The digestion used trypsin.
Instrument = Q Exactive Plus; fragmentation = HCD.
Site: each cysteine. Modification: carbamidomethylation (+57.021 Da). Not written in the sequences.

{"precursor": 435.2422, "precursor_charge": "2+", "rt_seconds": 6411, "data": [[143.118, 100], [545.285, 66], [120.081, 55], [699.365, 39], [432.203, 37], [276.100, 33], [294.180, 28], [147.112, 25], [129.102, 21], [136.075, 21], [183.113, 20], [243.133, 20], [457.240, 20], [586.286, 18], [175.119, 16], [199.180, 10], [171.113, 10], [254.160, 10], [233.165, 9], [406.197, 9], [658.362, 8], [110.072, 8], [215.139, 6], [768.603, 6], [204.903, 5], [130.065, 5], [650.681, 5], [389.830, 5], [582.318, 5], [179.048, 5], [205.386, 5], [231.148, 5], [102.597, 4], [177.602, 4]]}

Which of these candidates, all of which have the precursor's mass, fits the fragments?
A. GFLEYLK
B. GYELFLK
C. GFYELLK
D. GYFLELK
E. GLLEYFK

Answer: E (GLLEYFK). Counting the matched b and y ions gives 1 for A, 1 for B, 1 for C, 1 for D and 6 for E.

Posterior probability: 0.99
Annotated peaks:
147.112: y1 +K
294.180: y2 +F
457.240: y3 +Y
586.286: y4 +E
699.365: y5 +L
171.113: b2 +GL
129.102: y1-H2O
143.118: a2
215.139: internal LE-CO
243.133: internal LE
406.197: internal LEY
120.081: imm(F)
136.075: imm(Y)